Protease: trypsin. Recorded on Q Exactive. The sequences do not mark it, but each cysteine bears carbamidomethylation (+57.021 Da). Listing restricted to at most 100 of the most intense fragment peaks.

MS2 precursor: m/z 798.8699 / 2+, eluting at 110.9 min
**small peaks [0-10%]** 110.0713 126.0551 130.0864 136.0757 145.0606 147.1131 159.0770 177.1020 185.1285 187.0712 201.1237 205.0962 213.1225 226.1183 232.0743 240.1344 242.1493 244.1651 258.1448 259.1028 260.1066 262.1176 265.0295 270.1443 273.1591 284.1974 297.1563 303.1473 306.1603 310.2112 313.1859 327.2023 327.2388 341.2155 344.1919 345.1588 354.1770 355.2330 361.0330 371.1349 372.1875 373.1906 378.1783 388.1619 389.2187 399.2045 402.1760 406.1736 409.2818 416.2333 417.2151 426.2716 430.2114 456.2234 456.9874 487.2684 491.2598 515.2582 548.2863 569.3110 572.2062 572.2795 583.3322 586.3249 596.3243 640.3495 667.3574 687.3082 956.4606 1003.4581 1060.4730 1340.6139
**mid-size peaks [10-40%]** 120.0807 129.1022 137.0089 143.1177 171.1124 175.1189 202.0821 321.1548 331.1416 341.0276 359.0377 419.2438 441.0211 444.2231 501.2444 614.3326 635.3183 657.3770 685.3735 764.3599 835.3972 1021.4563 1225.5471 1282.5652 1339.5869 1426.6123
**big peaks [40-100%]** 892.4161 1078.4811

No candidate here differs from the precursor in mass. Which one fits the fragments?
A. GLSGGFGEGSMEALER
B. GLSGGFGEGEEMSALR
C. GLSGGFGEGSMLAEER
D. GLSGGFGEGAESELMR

(D)

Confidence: very high, 99%
Identified fragments: 120.0807 (imm. F) | 143.1177 (a_2) | 145.0606 (internal SG) | 159.0770 (internal GE-CO) | 171.1124 (b_2) | 175.1189 (y_1) | 177.1020 (internal GF-CO) | 187.0712 (internal GE) | 201.1237 (internal LS) | 202.0821 (internal SGG) | 205.0962 (internal GF) | 240.1344 (b_3-H2O) | 258.1448 (b_3) | 262.1176 (internal GGF) | 297.1563 (b_4-H2O) | 306.1603 (y_2) | 344.1919 (a_5) | 354.1770 (b_5-H2O) | 372.1875 (b_5) | 419.2438 (y_3) | 501.2444 (b_6-H2O) | 548.2863 (y_4) | 635.3183 (y_5) | 687.3082 (b_8-H2O) | 764.3599 (y_6) | 835.3972 (y_7) | 892.4161 (y_8) | 1003.4581 (y_9-H2O) | 1021.4563 (y_9) | 1060.4730 (y_10-H2O) | 1078.4811 (y_10) | 1225.5471 (y_11) | 1282.5652 (y_12) | 1339.5869 (y_13) | 1426.6123 (y_14)